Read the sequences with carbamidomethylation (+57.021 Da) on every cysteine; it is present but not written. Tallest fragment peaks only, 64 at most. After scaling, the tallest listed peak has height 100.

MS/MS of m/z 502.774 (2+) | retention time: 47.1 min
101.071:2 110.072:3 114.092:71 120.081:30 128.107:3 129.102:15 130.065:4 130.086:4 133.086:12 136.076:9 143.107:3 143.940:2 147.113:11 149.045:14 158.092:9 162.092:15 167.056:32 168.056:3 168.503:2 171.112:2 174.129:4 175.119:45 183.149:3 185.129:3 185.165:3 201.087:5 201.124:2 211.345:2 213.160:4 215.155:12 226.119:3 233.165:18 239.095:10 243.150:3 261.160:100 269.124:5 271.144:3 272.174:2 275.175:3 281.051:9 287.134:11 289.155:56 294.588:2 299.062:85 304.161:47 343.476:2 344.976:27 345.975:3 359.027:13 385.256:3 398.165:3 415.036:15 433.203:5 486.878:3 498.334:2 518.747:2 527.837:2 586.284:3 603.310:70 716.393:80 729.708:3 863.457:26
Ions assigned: 175.119 [y1 +R]; 304.161 [y2 +E]; 433.203 [y3 +E]; 603.310 [y5 +VA]; 716.393 [y6 +L]; 863.457 [y7 +F]; 289.155 [b2 +[Acetyl]-VF]; 158.092 [y1-NH3]; 287.134 [y2-NH3]; 586.284 [y5-NH3]; 271.144 [b2-H2O]; 114.092 [a1]; 261.160 [a2]; 171.112 [int(VA)]; 185.165 [int(LV-CO)]; 201.087 [int(AE)]; 213.160 [int(LV)]; 120.081 [F immonium]
ID: [Acetyl]-VFLVAEER
Chance of being right: 99%
Modifications: acetylation on the N-terminus
Chemical formula: C46H73N11O14
Bond coverage: 6 of 7
Protein: Dynein regulatory complex subunit 7 (DRC7, Q8IY82)
Organism: Homo sapiens
Neutral mass: 1003.533 Da
Stretches of unproven order: V4-A5

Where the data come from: Material from Homo sapiens was analysed. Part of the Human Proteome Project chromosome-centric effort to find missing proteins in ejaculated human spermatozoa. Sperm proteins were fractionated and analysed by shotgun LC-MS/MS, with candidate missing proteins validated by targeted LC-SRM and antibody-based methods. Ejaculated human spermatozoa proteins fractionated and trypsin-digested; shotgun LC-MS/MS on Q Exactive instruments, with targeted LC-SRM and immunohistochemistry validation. Proteolysis was carried out with trypsin. The fragmentation method was HCD.